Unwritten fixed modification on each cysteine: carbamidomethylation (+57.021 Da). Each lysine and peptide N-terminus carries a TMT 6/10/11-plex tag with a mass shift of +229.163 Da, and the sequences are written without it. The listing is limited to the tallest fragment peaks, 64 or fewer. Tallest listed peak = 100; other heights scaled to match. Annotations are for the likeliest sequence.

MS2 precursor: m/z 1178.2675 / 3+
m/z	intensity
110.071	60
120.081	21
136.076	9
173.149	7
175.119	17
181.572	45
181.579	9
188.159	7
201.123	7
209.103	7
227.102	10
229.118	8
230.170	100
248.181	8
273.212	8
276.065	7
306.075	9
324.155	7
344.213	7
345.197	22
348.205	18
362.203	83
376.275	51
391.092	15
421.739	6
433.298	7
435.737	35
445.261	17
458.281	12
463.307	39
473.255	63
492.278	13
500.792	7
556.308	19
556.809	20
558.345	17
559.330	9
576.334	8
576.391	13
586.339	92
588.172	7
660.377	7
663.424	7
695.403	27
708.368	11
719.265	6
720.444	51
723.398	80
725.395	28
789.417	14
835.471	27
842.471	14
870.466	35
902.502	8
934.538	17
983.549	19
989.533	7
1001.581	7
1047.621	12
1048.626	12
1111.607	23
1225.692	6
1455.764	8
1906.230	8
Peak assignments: 230.170 = whole tag, 586.339 = b4, 362.203 = b5(2+), 723.398 = b5, 473.255 = b3, 110.071 = Imm-H, 376.275 = y1, 720.444 = y5, 463.307 = y2, 870.466 = b6, 435.737 = b6(2+), 695.403 = a5, 835.471 = y6, 1111.607 = b8, 120.081 = Imm-F, 556.809 = b8(2+) 13C, 983.549 = b7, 556.308 = b8(2+), 445.261 = a3, 934.538 = y7, 558.345 = a4, 391.092 = int(CDD), 842.471 = a6, 576.391 = y3, 492.278 = b7(2+), 1048.626 = y8 13C, 1047.621 = y8, 229.118 = int(DI), 344.213 = b2, 276.065 = int(CD), 663.424 = y4, 201.123 = int(SL)
Possible peptides:
1) GGELHFLQIGGTCDDIDEADILVDGSLSK: firm, 99%
PTMs: only the fixed ones; Chemical formula: C147[13C]8H248N36[15N]2O53S; Calculated monoisotopic mass: 3531.7809 Da; Precursor mass error: -0.1 ppm; Intensity explained: 74%; Source protein: Dual E2 ubiquitin-conjugating enzyme/E3 ubiquitin-protein ligase BIRC6 (Birc6, O88738); Residues: 962-990; Observed mass: 3531.781 Da; Order not shown by the fragments: G1-G2, I9-I21

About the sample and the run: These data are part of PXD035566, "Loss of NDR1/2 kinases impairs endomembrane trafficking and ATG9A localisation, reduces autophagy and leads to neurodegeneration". organism=Mus musculus. Conditions of this sample: strain: C57BL/6J background; material: hippocampus; time: postnatal day 20; extract: total proteome (phospho-enrichment flow-through), high-pH reversed-phase fraction; tmt mix: 5 control and 5 Ndr1/2 double knockout hippocampi; fraction: high-pH fraction 4. The sample was digested using trypsin. Note that the data were acquired on Orbitrap Eclipse with HCD fragmentation.